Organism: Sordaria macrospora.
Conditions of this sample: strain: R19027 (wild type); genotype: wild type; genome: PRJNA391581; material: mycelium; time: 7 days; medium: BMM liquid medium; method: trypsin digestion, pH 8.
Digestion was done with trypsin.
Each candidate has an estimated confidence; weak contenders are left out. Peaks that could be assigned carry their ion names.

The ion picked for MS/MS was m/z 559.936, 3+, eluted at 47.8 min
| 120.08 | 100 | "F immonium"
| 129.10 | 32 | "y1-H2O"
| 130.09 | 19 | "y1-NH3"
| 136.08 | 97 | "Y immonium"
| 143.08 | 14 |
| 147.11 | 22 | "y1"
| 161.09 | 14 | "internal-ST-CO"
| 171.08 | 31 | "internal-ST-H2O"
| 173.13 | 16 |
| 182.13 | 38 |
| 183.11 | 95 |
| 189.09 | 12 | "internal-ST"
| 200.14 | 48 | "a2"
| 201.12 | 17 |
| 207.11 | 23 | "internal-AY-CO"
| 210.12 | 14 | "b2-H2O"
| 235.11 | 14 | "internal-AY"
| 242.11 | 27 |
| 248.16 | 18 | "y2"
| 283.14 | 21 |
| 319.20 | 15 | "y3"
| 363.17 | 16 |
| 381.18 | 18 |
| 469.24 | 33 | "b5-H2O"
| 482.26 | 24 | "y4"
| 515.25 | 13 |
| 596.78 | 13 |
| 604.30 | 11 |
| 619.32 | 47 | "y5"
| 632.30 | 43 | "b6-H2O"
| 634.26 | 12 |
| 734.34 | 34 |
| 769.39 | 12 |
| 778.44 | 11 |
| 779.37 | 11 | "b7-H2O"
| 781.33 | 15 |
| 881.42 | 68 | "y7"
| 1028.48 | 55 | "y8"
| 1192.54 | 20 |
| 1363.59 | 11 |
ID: QVSTAYFFDHYATK
Reliability: 99%
Theoretical neutral mass: 1676.7835 Da; Intensity explained: 64%; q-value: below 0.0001; Source protein: Peroxisomal ATPase PEX6 (SMACR_01643, A0A8S9A059); Position in protein: 1240-1253; Stretches of unproven order: Q1-Y6, F8-D9